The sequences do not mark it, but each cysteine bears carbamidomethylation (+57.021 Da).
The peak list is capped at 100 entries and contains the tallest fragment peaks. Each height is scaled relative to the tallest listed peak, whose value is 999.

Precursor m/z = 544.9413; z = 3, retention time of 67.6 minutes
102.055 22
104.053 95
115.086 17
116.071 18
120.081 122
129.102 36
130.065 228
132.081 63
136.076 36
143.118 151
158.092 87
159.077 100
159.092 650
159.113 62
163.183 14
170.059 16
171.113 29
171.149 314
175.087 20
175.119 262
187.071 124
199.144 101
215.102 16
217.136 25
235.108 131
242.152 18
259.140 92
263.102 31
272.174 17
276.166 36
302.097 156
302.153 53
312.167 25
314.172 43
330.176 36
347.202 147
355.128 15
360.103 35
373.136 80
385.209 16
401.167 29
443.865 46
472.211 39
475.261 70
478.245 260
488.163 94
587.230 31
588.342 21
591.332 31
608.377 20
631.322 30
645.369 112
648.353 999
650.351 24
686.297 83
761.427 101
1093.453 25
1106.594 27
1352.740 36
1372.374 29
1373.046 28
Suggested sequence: VVDADADWIGIMATR, probability 99%
Formula: C71H113N19O23S | Calculated monoisotopic mass: 1631.7977 Da | Backbone bonds with an ion: 11 of 14 | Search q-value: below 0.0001 | Source protein: Uridylate kinase (FUT82_03945, A0A0B7GRS4) | Neutral mass: 1631.802 Da
Peak annotations: [(175.119, "y(1)"), (276.166, "y(2)"), (347.202, "y(3)"), (478.245, "y(4)"), (591.332, "y(5)"), (648.353, "y(6)"), (761.427, "y(7)"), (199.144, "b(2)"), (314.172, "b(3)"), (385.209, "b(4)"), (686.297, "b(7)"), (158.092, "y(1)-NH3"), (259.140, "y(2)-NH3"), (330.176, "y(3)-NH3"), (631.322, "y(6)-NH3"), (171.149, "a(2)"), (143.118, "internal IG-CO"), (159.077, "internal DA-CO"), (171.113, "internal IG"), (187.071, "internal DA"), (215.102, "internal VD"), (302.097, "internal DAD"), (302.153, "internal GIM"), (373.136, "internal DADA"), (401.167, "internal VDAD"), (104.053, "immonium M"), (159.092, "immonium W")]

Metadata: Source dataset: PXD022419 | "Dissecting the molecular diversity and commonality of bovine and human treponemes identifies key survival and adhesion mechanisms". Conditions of this sample: material: cell pellet. Digestion of the proteins employed trypsin. Mass spectrometer used: Q Exactive.